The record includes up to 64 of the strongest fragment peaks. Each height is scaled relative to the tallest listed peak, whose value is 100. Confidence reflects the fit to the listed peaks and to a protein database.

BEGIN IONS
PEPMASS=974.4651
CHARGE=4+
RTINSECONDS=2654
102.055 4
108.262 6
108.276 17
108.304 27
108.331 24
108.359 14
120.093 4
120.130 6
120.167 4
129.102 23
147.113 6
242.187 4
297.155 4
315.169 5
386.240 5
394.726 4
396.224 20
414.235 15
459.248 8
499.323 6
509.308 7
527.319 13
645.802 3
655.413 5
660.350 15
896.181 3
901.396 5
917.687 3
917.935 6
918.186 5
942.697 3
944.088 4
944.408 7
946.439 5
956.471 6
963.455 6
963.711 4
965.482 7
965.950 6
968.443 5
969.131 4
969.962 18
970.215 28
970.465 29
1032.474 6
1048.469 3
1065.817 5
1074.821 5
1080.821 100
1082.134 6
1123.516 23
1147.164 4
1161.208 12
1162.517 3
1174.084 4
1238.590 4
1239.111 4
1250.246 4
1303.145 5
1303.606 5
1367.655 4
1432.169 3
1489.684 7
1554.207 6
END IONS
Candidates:
1. GGLSVIKPPTDEQQQRPQEEEEEEEDEKPQCKGK, 0.90
Modified residues: none
Chemical formula: C161H260N46O64S
Theoretical neutral mass: 3893.8225 Da
Precursor error: +2.3 ppm
Cleavages seen: 16 of 33
Observed mass: 3893.831 Da
Order taken from the database: G1-L3, P9-D11, E12-E21, P29-G33
Peak identities: [(102.055, "immonium E"), (129.102, "y1-H2O"), (147.113, "y1"), (242.187, "int IK"), (297.155, "b4-H2O"), (315.169, "b4"), (386.240, "a5"), (394.726, "y7^2"), (396.224, "b5-H2O"), (414.235, "b5"), (459.248, "y8^2"), (499.323, "a6"), (509.308, "b6-H2O"), (527.319, "b6"), (645.802, "y11^2"), (655.413, "b7"), (660.350, "y6"), (917.687, "y31^4"), (917.935, "y31^4+i"), (918.186, "y31^4+2i"), (944.088, "y23^3"), (969.962, "parent-H2O^4"), (970.215, "parent-NH3^4"), (970.465, "parent-NH3^4+i"), (1048.469, "y26^3"), (1080.821, "y27^3"), (1123.516, "y28^3"), (1161.208, "y29^3"), (1174.084, "b21^2"), (1238.590, "b22^2"), (1250.246, "b33^3"), (1367.655, "b24^2"), (1432.169, "b25^2"), (1489.684, "b26^2"), (1554.207, "b27^2")]

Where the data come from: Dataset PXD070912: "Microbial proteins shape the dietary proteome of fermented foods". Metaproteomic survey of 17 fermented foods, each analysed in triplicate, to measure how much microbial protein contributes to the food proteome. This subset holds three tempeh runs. Experimental condition: material: tempeh; extract: SDS lysate, S-Trap tryptic peptides. Peptides were produced with trypsin as the protease. Acquisition: HCD on Orbitrap Exploris 480.